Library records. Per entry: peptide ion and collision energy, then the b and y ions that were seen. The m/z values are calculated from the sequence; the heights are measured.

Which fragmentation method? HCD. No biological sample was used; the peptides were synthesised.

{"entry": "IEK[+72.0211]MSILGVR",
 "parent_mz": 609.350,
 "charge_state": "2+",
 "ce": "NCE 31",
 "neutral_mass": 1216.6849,
 "ms2": [[175.1190, 22, "y1"], [243.1339, 34, "b2"], [274.1874, 4, "y2"], [331.1649, 2, "b5 2+"], [331.2088, 35, "y3"], [388.2284, 1, "y7 2+"], [443.2500, 49, "b3"], [444.2929, 39, "y4"], [488.2864, 18, "y8 2+"], [552.8077, 3, "y9 2+"], [557.3770, 20, "y5"], [574.2905, 2, "b4"], [644.4090, 89, "y6"], [661.3225, 2, "b5"], [774.4066, 1, "b6"], [775.4495, 100, "y7"], [887.4907, 1, "b7"], [944.5121, 1, "b8"], [975.5656, 72, "y8"], [1104.6082, 20, "y9"]]}

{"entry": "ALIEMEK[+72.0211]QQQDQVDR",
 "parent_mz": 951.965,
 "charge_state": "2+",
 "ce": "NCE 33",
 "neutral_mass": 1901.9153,
 "ms2": [[175.1190, 52, "y1"], [185.1284, 67, "b2"], [290.1459, 45, "y2"], [298.2125, 30, "b3"], [389.2143, 31, "y3"], [427.2551, 33, "b4"], [517.2729, 64, "y4"], [558.2956, 8, "b5"], [608.7994, 3, "y9 2+"], [632.2998, 41, "y5"], [687.3382, 13, "b6"], [760.3584, 54, "y6"], [887.4543, 7, "b7"], [888.4170, 85, "y7"], [1016.4756, 83, "y8"], [1216.5917, 100, "y9"], [1345.6343, 77, "y10"], [1476.6747, 74, "y11"], [1605.7173, 52, "y12"], [1718.8014, 8, "y13"]]}

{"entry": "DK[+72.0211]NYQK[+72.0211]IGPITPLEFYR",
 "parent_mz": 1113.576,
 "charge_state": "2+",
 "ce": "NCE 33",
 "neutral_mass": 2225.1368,
 "ms2": [[175.1190, 9, "y1"], [316.1503, 21, "b2"], [338.1823, 6, "y2"], [430.1932, 23, "b3"], [485.2507, 9, "y3"], [593.2566, 17, "b4"], [614.2933, 3, "y4"], [721.3151, 4, "b5"], [824.4301, 23, "y6"], [871.4540, 1, "b14 2+"], [921.4312, 10, "b6"], [925.4778, 13, "y7"], [1034.5153, 1, "b7"], [1038.5619, 1, "y8"], [1135.6146, 31, "y9"], [1192.6361, 100, "y10"], [1305.7201, 36, "y11"], [1505.8362, 17, "y12"], [1633.8948, 5, "y13"], [1796.9581, 2, "y14"]]}